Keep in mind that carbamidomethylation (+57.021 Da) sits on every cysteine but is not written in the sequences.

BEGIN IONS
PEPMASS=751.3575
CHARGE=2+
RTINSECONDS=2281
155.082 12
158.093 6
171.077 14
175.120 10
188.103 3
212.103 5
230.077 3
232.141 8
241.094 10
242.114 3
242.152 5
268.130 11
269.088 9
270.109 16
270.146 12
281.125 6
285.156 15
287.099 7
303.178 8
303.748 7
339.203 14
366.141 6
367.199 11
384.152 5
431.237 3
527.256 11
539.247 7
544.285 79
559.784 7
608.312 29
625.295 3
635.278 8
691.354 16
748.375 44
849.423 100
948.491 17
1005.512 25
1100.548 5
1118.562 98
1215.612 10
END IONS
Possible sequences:
1. GDGGPP(ox)GVTGFP(ox)GAAGR [0.90]
Formula: C63H96N20O23
Monoisotopic mass: 1500.6957 Da
Source protein: Collagen type I alpha 2 chain (COL1A2, F6RTI8)
Position in protein: 776-792
Protein's organism: Equus caballus
Residues the ladder does not order: G1-G3, G13-A14
Annotation:
  155.082 int GP
  158.093 y1-17
  171.077 int P(ox)G
  175.120 y1
  212.103 int GGP
  230.077 b3
  232.141 y2
  242.114 int P(ox)GA
  268.130 int GPP(ox)
  269.088 b4-18
  270.146 int P(ox)GV
  287.099 b4
  303.178 y3
  366.141 b5-18
  367.199 int PP(ox)GV
  384.152 b5
  431.237 y5
  527.256 y6-17
  544.285 y6
  559.784 y12^2
  608.312 y13^2
  635.278 b8-18
  691.354 y7
  748.375 y8
  849.423 y9
  948.491 y10
  1005.512 y11
  1100.548 y12-18
  1118.562 y12
  1215.612 y13

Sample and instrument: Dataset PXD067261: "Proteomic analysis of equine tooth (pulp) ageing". The biological source of the sample is Equus caballus. Experimental condition: material: dental pulp of cheek tooth; extract: guanidine hydrochloride extract. Protease: trypsin. The mass spectrometer was Q Exactive HF.